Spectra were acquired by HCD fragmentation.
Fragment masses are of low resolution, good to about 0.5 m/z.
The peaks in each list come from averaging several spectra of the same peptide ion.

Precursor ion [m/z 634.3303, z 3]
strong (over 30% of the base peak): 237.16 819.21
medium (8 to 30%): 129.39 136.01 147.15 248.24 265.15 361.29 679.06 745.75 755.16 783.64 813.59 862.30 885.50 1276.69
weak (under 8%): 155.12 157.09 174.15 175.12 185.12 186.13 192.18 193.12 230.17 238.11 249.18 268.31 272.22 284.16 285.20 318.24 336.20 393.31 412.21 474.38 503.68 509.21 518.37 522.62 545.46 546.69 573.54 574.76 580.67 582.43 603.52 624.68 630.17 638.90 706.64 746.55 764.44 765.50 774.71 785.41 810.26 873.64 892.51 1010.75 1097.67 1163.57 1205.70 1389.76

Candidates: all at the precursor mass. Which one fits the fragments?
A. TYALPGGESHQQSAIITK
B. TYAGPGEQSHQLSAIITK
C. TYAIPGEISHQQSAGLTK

The peptide is TYAGPGEQSHQLSAIITK (B). Matched b and y ions: 13 for A, 18 for B and 10 for C.

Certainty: 99%
Peaks accounted for: 237.16: a2 | 819.21: y16^2 | 755.16: y14^2 | 783.64: y15^2 | 265.15: b2 | 679.06: b13^2 | 136.01: immonium Y | 248.24: y2 | 361.29: y3 | 147.15: y1 | 706.64: y13^2 | 336.20: b3 | 230.17: y2-H2O | 1010.75: y9 | 1097.67: y10 | 873.64: y8 | 474.38: y4 | 545.46: y5 | 393.31: b4 | 318.24: b3-H2O